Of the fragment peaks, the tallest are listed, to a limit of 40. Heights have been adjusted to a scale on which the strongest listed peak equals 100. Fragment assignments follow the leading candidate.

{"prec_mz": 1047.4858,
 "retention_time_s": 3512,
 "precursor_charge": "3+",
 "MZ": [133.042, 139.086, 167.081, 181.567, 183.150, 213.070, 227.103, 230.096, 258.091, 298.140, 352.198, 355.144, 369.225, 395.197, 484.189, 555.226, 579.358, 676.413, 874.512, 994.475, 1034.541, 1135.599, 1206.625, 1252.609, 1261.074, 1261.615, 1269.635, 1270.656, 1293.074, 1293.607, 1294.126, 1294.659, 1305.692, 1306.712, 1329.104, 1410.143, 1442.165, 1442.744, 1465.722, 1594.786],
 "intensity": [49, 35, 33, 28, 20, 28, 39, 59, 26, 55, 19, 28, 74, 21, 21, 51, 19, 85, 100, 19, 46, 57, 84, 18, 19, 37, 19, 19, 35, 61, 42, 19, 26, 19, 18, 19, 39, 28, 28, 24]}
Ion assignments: a1 (133.042) | PE internal (227.103) | a2 (230.096) | b2 (258.091) | PEA internal (298.140) | y3-NH3 (352.198) | b3 (355.144) | y3 (369.225) | b4 (484.189) | b5 (555.226) | y5 (579.358) | y6 (676.413) | y8 (874.512) | y9 (1034.541) | y10 (1135.599) | y11 (1206.625) | y22(2+) (1293.607) | y12 (1305.692) | y23(2+) (1329.104) | y25(2+) (1442.165) | y13 (1465.722) | y14 (1594.786)
Candidate peptides:
  C[Carbamidomethyl]PPEAPIFDEDKM[Oxidation]Q[Deamidated]C[Carbamidomethyl]VATC[Carbamidomethyl]PTPPLPPR (0.55)
  C[Carbamidomethyl]PPEAPIFDEDKM[Oxidation]QC[Carbamidomethyl]VATC[Carbamidomethyl]PTPPLPPR with an M+1 precursor (0.35)
A deamidated peptide is hard to tell from a heavier isotope of the unmodified one.

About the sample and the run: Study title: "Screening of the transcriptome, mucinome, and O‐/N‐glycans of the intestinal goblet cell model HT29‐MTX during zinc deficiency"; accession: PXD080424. This sample is of Homo sapiens origin. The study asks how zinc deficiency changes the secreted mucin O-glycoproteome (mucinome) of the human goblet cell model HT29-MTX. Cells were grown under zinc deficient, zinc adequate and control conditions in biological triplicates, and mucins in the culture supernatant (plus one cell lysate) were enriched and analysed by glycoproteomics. Protease used: trypsin. Data were collected with HCD fragmentation on Orbitrap Eclipse.